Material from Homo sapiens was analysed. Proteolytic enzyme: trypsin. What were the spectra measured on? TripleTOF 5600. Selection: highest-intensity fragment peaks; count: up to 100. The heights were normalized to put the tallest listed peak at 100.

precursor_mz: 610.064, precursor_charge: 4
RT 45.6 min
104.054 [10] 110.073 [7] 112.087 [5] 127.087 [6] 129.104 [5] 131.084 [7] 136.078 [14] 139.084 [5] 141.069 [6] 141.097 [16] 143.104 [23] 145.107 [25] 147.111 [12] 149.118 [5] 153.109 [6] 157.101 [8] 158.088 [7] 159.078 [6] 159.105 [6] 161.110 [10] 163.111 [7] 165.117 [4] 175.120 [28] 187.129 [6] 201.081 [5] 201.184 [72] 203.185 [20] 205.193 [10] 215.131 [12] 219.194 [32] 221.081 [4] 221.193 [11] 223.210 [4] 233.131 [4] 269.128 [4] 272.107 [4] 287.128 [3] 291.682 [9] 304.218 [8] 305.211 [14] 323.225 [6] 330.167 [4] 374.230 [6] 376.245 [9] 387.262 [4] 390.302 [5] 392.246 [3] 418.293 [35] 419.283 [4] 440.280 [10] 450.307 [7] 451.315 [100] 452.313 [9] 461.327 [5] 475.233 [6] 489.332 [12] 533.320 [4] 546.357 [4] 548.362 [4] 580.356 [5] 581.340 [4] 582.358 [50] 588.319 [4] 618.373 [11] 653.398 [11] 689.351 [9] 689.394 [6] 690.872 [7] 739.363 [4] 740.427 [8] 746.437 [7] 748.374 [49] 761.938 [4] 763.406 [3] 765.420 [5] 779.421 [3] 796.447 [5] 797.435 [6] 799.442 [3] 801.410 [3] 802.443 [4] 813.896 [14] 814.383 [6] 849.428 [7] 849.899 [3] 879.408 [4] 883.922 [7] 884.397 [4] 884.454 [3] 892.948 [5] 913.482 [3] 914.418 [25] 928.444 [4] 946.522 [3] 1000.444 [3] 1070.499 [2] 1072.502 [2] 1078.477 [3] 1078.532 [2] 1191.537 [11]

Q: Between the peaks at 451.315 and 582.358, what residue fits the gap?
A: The match is methionine (M): gap 131.043, residue mass 131.040.

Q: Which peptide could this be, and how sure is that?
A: (itraq8)-LAEQAERYDDMASAMK(itraq8) (confidence 0.99)

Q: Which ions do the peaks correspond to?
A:
| m/z | ion |
|---|---|
| 451.315 | y1 |
| 582.358 | y2 |
| 291.682 | y2²⁺ |
| 653.398 | y3 |
| 740.427 | y4 |
| 418.293 | b1 |
| 489.332 | b2 |
| 618.373 | b3 |
| 746.437 | b4 |
| 946.522 | b6 |
| 748.374 | b10²⁺ |
| 813.896 | b11²⁺ |
| 928.444 | b14²⁺ |
| 739.363 | b10-H2O²⁺ |
| 883.922 | b13-H2O²⁺ |
| 884.397 | b13-NH3²⁺ |
| 390.302 | a1 |
| 104.054 | imm. M |
| 112.087 | imm. R-NH3 |
| 136.078 | imm. Y |
| 305.211 | whole tag |

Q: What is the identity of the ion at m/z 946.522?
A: The m/z 946.522 peak is b6, meaning the first 6 residues (LAEQAE), charge 1+.

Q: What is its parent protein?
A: 14-3-3 protein eta (YWHAH, Q04917), residues 13 to 28.